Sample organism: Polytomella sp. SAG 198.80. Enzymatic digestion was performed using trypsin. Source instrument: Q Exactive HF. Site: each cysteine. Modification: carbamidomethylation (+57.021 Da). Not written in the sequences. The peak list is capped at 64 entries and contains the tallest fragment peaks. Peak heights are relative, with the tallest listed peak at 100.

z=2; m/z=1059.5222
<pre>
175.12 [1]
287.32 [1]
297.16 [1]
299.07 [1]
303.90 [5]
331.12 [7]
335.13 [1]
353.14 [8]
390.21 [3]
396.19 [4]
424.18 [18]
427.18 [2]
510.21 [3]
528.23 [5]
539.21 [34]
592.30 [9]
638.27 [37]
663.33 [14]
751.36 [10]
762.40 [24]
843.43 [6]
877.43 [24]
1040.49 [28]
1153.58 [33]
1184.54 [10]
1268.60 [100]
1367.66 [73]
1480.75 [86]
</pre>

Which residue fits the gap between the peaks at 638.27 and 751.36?
The gap comes to 113.09. The residue that fits is leucine or isoleucine (L/I), residue mass 113.08.

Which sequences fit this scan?
[Gln->pyro-Glu]-QPSGADVLVDLYDVATTSQR, probability 99%

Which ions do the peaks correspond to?
- 175.12: y1
- 331.12: int. SGAD
- 335.13: b4-H2O
- 353.14: b4
- 390.21: y3
- 396.19: a5
- 424.18: b5
- 539.21: b6
- 592.30: y5
- 638.27: b7
- 663.33: y6
- 751.36: b8
- 762.40: y7
- 877.43: y8
- 1040.49: y9
- 1153.58: y10
- 1268.60: y11
- 1367.66: y12
- 1480.75: y13

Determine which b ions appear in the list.
b4, b5, b6, b7 and b8.

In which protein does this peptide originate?
PUM-HD domain-containing protein (PPAR00522_LOCUS12425, A0A7S0V379, Polytomella parva), residues 154 to 173.

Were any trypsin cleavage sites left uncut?
No site was missed.

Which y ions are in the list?
y1, y3, y5, y6, y7, y8, y9, y10, y11, y12 and y13.